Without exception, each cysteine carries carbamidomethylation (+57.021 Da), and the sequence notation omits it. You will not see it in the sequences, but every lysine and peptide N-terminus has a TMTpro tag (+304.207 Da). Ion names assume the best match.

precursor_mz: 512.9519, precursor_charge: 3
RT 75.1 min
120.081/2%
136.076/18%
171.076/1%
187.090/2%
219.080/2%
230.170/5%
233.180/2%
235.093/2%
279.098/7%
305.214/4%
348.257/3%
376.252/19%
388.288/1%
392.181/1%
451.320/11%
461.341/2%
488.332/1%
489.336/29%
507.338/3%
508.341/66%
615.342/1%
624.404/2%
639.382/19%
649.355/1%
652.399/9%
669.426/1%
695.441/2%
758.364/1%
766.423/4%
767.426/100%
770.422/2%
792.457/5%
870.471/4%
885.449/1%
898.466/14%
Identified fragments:
136.076	imm Y
279.098	internal YD
305.214	tag ion
348.257	a1
376.252	b1
392.181	internal IYD
451.320	y1
461.341	a2
489.336	b2
508.341	y2
624.404	a3
639.382	y3
652.399	b3
767.426	b4
770.422	y4
870.471	a5
885.449	y5
898.466	b5
Suggested sequence: AIYDMMGK - 99%
Chemical formula: C56[13C]14H115N11[15N]4O18S2
Theoretical neutral mass: 1535.8337 Da
Explained intensity: 90%
Cleavages seen: 7 of 7
Observed mass: 1535.834 Da

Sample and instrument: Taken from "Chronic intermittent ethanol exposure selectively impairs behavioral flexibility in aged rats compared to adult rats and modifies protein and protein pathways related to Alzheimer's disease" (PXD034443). The sample was sourced from Rattus norvegicus. Experimental condition: material: hippocampus; time: young adult (8 weeks old at start); tmt mix: ethanol gavage and water gavage rats; fraction: 12. Enzyme used for proteolysis: trypsin. The spectra were recorded on Q Exactive HF.